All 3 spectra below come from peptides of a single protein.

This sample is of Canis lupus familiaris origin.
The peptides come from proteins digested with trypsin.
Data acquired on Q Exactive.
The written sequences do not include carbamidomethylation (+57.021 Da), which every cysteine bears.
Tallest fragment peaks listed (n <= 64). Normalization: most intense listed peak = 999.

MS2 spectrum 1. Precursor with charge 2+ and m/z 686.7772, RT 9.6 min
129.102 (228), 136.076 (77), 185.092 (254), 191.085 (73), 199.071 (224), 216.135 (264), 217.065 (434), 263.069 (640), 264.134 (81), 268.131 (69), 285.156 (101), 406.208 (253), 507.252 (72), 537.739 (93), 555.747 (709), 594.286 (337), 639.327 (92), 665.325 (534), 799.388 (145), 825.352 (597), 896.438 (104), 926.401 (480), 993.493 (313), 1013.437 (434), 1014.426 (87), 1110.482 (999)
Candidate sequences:
  M[Oxidation]DPSTCASTGSSR - 99%
Peaks accounted for: y4 406.208 | y5 +T 507.252 | y6 +S 594.286 | y7 +A 665.325 | y8 +C 825.352 | y9 +T 926.401 | y10 +S 1013.437 | y11 +P 1110.482 | y11++ 555.747 | b2 +M[Oxidation]D 263.069 | b2-CH4SO 199.071 | int PS 185.092

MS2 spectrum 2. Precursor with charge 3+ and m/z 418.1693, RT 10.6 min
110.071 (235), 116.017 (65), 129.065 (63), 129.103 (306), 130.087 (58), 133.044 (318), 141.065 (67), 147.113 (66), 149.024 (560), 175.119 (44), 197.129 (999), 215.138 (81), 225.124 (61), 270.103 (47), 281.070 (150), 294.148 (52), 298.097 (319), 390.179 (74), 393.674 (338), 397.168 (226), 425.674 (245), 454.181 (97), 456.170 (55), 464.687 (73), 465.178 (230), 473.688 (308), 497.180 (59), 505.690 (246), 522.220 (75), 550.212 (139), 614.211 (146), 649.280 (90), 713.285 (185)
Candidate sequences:
  ELCHVCCM[Oxidation]K - 99%
Peaks accounted for: y1 +K 147.113 | y2 +M[Oxidation] 294.148 | y3 +C 454.181 | y4 +C 614.211 | y5 +V 713.285 | y6++ +H 425.674 | y7++ +C 505.690 | y1-H2O 129.103 | y1-NH3 130.087 | y3-CH4SO 390.179 | y4-CH4SO 550.212 | y5-CH4SO 649.280 | y6-CH4SO++ 393.674 | y7-CH4SO++ 473.688 | y7-NH3++ 497.180 | b2-H2O 225.124 | b4-H2O 522.220 | a2 215.138 | int CHV 397.168 | imm. H 110.071 | imm. C(cam) 133.044

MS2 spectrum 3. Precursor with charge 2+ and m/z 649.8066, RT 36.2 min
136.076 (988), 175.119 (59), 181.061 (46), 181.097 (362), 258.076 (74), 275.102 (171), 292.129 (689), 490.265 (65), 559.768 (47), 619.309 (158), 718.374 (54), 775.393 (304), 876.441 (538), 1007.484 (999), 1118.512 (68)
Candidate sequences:
  YQMTGVEEVSR - 99%
Peaks accounted for: y1 +R 175.119 | y4 +EVS 490.265 | y5 +E 619.309 | y6 +V 718.374 | y7 +G 775.393 | y8 +T 876.441 | y9 +M 1007.484 | b2 +YQ 292.129 | y10-NH3 1118.512 | b2-NH3 275.102 | imm. Y 136.076

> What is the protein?
Disintegrin and metalloproteinase domain-containing protein 10 (ADAM10, A0A8C0TYF2).

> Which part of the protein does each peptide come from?
YQMTGVEEVSR (185-195), ELCHVCCMK (591-599), MDPSTCASTGSSR (601-613).

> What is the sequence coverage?
33 of the 747 residues, or 4%.